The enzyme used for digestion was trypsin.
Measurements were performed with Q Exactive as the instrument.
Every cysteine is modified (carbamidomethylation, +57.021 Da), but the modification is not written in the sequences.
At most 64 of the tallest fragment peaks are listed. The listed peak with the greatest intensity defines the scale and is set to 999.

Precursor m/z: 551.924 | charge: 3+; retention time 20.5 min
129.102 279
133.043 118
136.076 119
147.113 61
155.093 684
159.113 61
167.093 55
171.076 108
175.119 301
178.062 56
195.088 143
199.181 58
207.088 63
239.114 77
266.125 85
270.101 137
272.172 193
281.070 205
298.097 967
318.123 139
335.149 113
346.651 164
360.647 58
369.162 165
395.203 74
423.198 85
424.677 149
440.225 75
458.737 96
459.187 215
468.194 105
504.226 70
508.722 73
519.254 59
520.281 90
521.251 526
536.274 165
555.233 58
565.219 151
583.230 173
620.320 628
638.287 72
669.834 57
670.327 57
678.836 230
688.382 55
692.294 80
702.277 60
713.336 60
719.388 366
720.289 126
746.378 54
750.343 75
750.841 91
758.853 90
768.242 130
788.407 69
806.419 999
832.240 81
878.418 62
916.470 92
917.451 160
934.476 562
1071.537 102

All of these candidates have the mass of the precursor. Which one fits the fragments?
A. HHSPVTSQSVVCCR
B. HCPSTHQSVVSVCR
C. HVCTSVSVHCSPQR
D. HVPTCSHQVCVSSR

HCPSTHQSVVSVCR (B). Matches among the b and y ions: 3 for A, 17 for B, 2 for C and 2 for D.

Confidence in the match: confident, 99%
Fragment annotation:
- 133.043: immonium C(cam)
- 175.119: y1
- 239.114: internal TH
- 266.125: internal HQ
- 270.101: a2
- 298.097: b2
- 318.123: y2-NH3
- 335.149: y2
- 360.647: b6++
- 395.203: y7-NH3++
- 423.198: internal PSTH
- 424.677: b7++
- 458.737: y8-H2O++
- 459.187: b8-H2O++
- 468.194: b8++
- 504.226: y4-NH3
- 508.722: b9-H2O++
- 521.251: y4
- 536.274: y9++
- 555.233: a5
- 565.219: b5-H2O
- 583.230: b5
- 620.320: y5
- 638.287: internal PSTHQS
- 669.834: y12-H2O++
- 670.327: y12-NH3++
- 678.836: y12++
- 692.294: a6
- 702.277: b6-H2O
- 719.388: y6
- 720.289: b6
- 750.343: y13-NH3++
- 750.841: y13-NH3++ isotope
- 758.853: y13++
- 788.407: y7-H2O
- 806.419: y7
- 916.470: y8-H2O
- 917.451: y8-NH3
- 934.476: y8
- 1071.537: y9